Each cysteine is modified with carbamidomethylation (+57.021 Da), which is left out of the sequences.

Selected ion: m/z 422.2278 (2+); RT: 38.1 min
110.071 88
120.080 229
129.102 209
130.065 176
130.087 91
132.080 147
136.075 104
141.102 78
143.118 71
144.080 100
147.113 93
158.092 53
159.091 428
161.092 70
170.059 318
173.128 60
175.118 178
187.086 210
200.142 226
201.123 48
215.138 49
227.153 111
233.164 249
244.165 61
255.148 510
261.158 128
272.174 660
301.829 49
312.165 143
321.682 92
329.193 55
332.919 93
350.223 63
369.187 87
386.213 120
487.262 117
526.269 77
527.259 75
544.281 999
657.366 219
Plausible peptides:
* WIGTGPGR (prob. 0.99)
Mods: none
Elemental formula: C38H58N12O10
Theoretical neutral mass: 842.4399 Da
Error: +1.4 ppm
Backbone bonds with an ion: 6 of 7
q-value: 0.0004
Protein: Adenylosuccinate synthetase (DASC09_045980, A0AAV5QSZ9)
Location: 422-429
Observed mass: 842.441 Da
Peak identities: y1 +R (175.118), y3 +PG (329.193), y4 +G (386.213), y5 +T (487.262), y6 +G (544.281), y7 +I (657.366), y1-NH3 (158.092), y3-NH3 (312.165), y4-NH3 (369.187), y6-H2O (526.269), y6-NH3 (527.259), a2 (272.174), immonium W (159.091)

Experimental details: Derived from Saccharomycopsis capsularis. Proteolytic enzyme: trypsin. Run on Q Exactive, fragmented with HCD.